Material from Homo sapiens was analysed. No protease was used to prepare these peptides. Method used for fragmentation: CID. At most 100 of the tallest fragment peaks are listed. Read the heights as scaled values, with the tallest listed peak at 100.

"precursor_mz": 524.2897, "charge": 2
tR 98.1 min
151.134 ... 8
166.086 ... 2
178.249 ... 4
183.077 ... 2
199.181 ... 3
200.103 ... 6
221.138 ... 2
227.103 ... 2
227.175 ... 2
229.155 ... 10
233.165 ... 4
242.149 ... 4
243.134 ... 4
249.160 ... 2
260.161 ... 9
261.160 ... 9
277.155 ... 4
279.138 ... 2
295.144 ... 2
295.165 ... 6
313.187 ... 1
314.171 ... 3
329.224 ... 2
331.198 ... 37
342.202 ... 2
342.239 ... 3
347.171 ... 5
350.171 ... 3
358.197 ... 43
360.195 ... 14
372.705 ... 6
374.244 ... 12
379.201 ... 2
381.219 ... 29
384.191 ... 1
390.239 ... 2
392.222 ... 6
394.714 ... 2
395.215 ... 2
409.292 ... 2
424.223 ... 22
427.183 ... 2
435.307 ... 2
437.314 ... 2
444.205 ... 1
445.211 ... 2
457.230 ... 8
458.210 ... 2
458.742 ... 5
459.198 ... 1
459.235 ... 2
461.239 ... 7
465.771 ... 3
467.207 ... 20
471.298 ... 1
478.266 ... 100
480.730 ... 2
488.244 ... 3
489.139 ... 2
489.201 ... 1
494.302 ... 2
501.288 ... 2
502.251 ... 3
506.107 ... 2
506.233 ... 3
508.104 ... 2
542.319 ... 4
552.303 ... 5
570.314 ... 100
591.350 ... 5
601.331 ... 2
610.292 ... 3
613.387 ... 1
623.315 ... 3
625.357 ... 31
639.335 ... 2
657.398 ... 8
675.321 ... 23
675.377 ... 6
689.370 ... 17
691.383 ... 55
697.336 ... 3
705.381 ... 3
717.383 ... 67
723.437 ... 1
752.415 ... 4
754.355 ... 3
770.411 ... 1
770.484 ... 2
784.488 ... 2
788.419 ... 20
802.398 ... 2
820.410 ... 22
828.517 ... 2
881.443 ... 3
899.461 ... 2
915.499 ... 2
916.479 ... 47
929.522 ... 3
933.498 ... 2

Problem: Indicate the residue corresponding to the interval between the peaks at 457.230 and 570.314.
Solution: Observed 113.084, residue mass 113.084, matched to leucine or isoleucine (L/I).

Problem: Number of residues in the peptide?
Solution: Peptide length = 9 residues.

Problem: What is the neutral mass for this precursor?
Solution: That works out to 1046.565 Da: (m/z − 1.00728) × 2.

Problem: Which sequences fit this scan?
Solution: LLDDIFAQL
ID confidence: 99%
Next best: none

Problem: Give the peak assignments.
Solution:
260.161	y2
331.198	y3
478.266	y4
591.350	y5
227.175	b2
342.202	b3
457.230	b4
570.314	b5
717.383	b6
788.419	b7
916.479	b8
242.149	y2-H2O
243.134	y2-NH3
313.187	y3-H2O
314.171	y3-NH3
461.239	y4-NH3
552.303	b5-H2O
770.411	b7-H2O
199.181	a2
542.319	a5
200.103	int AQ
233.165	int IF-CO
261.160	int IF
347.171	int FAQ
Looks chimeric with: YLFPGIPEL, charge 2, m/z 524.79; its peaks: b2 277.155, y3 358.197, b3 424.223, y6 625.357, b6 691.383